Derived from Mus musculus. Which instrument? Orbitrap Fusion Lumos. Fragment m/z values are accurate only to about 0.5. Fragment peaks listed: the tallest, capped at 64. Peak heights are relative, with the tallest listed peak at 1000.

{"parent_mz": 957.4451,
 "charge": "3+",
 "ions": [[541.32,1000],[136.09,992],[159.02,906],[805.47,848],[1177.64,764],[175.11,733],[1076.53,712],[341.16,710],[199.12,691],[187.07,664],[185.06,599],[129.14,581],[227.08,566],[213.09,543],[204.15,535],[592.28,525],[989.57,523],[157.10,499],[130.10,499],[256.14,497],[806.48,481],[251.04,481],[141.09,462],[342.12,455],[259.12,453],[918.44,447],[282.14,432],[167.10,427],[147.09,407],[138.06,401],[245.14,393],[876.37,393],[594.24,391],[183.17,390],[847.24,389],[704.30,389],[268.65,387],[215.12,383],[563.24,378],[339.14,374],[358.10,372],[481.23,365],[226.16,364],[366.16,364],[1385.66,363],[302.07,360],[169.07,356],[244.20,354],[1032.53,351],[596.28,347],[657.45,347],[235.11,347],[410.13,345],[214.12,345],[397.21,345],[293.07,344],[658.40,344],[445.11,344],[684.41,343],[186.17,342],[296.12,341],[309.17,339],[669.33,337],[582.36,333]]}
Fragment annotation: 136.09 imm Y, 157.10 y1-18, 159.02 a2, 169.07 b2-18, 175.11 y1, 187.07 b2, 302.07 b3, 541.32 y5, 704.30 y6, 805.47 y7, 806.48 y7 isotope, 847.24 b15^2+, 918.44 y8, 989.57 y9, 1076.53 y10, 1177.64 y11, 1385.66 y13
Call: GEDSS[Phospho]PENILTYVAHTSALTYPPATR (0.65); or GEDS[Phospho]SPENILTYVAHTSALTYPPATR (0.20); or GEDSSPENILT[Phospho]YVAHTSALTYPPATR (0.10)
The peaks do not settle the modification site.
Protein: Receptor-type tyrosine-protein phosphatase N2 (Ptprn2, P80560); Residues: 181-206; Organism: Mus musculus